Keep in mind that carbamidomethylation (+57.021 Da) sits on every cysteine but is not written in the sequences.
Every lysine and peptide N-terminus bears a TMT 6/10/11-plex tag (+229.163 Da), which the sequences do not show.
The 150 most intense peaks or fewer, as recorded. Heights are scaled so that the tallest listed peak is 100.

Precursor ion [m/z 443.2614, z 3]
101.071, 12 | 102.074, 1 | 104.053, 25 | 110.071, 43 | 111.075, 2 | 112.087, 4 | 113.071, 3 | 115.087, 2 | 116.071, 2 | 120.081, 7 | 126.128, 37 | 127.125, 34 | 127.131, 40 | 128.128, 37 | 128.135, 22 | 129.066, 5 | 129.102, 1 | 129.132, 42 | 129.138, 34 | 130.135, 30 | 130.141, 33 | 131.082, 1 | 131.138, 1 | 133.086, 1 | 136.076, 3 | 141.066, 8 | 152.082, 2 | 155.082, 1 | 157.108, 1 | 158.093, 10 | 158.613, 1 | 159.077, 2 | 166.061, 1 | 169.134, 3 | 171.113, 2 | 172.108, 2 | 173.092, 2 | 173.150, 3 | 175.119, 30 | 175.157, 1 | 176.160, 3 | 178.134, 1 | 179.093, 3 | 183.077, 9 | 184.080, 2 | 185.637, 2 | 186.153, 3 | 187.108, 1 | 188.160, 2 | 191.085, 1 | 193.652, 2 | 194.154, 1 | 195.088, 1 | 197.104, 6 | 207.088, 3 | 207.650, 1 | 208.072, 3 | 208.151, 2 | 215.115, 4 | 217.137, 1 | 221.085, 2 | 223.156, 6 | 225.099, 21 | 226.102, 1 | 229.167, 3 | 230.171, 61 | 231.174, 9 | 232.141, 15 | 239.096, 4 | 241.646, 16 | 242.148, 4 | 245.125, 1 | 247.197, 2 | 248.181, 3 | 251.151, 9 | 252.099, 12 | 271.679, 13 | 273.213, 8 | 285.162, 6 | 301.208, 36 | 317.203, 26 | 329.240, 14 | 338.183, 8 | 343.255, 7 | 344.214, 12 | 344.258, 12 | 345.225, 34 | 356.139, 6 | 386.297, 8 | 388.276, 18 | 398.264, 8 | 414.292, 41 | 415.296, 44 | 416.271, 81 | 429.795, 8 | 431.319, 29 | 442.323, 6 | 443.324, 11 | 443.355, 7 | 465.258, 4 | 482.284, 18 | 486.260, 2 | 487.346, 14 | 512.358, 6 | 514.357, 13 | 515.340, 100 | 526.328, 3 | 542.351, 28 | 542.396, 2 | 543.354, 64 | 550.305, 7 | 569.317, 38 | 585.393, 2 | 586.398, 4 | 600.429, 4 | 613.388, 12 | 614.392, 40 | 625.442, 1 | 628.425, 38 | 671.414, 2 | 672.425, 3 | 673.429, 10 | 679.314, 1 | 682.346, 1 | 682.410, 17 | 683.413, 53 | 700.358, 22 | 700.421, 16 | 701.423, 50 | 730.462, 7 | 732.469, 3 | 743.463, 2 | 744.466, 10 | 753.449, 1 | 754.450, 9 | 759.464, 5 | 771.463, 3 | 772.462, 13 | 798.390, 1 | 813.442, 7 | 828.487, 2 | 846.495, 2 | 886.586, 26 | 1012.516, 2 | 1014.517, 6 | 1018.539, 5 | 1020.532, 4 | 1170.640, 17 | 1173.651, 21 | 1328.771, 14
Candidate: SVVLMSHLGR
Reliability: confident
Formula: C55[13C]4H103N16[15N]O15S
Calculated mass: 1326.7645 Da
Error: -1.6 ppm
Matched intensity: 52%
Backbone bonds with an ion: 9 of 9
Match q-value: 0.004
Protein's organism: Homo sapiens
Measured neutral mass: 1326.762 Da
Annotation: 515.340 (b3) | 416.271 (b2) | 230.171 (whole tag) | 110.071 (imm H) | 129.132 (reporter) | 127.131 (reporter) | 569.317 (y5) | 628.425 (b4) | 128.128 (reporter) | 126.128 (reporter) | 127.125 (reporter) | 129.138 (reporter) | 345.225 (y3) | 130.141 (reporter) | 175.119 (y1) | 130.135 (reporter) | 317.203 (b1) | 104.053 (imm M) | 700.358 (y6) | 128.135 (reporter) | 388.276 (a2) | 482.284 (y4) | 241.646 (y4++) | 232.141 (y2) | 487.346 (a3) | 158.093 (y1-NH3) | 231.174 (whole tag isotope) | 338.183 (SHL internal) | 398.264 (b2-H2O) | 813.442 (y7) | 356.139 (MSH internal) | 285.162 (y5++) | 759.464 (b5) | 112.087 (imm R-NH3) | 215.115 (y2-NH3) | 465.258 (y4-NH3) | 242.148 (y4++ isotope) | 600.429 (a4) | 846.495 (b6) | 111.075 (imm H isotope) | 828.487 (b6-H2O) | 682.346 (y6-H2O) | 157.108 (y1-H2O) | 131.138 (reporter)

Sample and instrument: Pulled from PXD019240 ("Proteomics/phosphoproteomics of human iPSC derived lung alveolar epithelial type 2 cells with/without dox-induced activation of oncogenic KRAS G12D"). Biological source: Homo sapiens. Conditions of this sample: strain: iPSC line with NKX2-1 GFP and SFTPC tdTomato reporters; material: iPSC-derived alveolar epithelial type 2 cells; genotype: doxycycline-inducible KRAS G12D in AAVS1; extract: whole proteome; tmt mix: doxycycline vs vehicle. Protein cleavage by trypsin. Instrument | Q Exactive HF-X. Fragment m/z values are singly charged equivalents where a charge could be assigned, and as recorded otherwise.